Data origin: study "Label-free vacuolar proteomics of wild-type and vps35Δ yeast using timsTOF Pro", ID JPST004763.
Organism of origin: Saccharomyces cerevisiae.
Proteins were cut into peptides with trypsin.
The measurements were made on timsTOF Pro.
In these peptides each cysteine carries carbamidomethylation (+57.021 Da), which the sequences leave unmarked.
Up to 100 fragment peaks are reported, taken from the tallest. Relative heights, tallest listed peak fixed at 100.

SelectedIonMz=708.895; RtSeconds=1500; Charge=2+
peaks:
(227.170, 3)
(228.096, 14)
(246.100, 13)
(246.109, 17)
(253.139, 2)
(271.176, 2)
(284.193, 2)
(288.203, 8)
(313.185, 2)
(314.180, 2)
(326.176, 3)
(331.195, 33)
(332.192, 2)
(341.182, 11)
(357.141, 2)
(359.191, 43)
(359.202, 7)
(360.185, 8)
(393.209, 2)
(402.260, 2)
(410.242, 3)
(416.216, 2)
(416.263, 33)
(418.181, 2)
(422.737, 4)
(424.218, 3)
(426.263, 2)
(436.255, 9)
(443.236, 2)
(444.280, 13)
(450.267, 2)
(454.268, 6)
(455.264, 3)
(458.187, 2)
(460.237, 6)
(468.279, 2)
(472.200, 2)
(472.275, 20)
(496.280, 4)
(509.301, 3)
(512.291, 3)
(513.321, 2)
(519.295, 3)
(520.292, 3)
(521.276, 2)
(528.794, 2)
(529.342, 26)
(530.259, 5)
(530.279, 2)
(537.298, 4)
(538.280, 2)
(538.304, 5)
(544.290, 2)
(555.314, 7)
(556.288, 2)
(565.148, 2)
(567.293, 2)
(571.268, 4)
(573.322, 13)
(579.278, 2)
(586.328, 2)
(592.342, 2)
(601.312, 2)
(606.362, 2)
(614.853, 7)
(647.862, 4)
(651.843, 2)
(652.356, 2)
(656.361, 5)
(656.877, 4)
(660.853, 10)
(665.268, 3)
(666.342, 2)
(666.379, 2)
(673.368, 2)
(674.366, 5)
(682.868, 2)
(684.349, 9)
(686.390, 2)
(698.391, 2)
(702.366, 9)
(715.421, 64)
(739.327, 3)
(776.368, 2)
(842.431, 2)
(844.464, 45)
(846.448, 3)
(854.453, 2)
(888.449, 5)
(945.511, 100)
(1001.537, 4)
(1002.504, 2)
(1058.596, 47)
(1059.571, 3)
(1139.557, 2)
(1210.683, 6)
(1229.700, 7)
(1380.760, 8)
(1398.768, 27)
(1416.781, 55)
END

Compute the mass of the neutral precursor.
The neutral mass is 1415.775 Da, from (m/z − 1.00728) × 2.

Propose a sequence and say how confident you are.
STGLLTEWLQIR (0.99)

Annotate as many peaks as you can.
228.096 -> b3-H2O | 246.109 -> b3 | 271.176 -> y2-NH3 | 288.203 -> y2 | 331.195 -> a4 | 341.182 -> b4-H2O | 359.191 -> b4 | 416.263 -> y3 | 422.737 -> y6²⁺ | 444.280 -> a5 | 454.268 -> b5-H2O | 472.275 -> b5 | 529.342 -> y4 | 530.259 -> internal LTEW | 555.314 -> b6-H2O | 573.322 -> b6 | 614.853 -> y10²⁺ | 674.366 -> a7 | 684.349 -> b7-H2O | 698.391 -> y5-NH3 | 702.366 -> b7 | 715.421 -> y5 | 844.464 -> y6 | 888.449 -> b8 | 945.511 -> y7 | 1001.537 -> b9 | 1058.596 -> y8 | 1210.683 -> y10-H2O | 1416.781 -> p

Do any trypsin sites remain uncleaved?
Zero.

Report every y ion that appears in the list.
y2, y3, y4, y5, y6, y7, y8 and y10.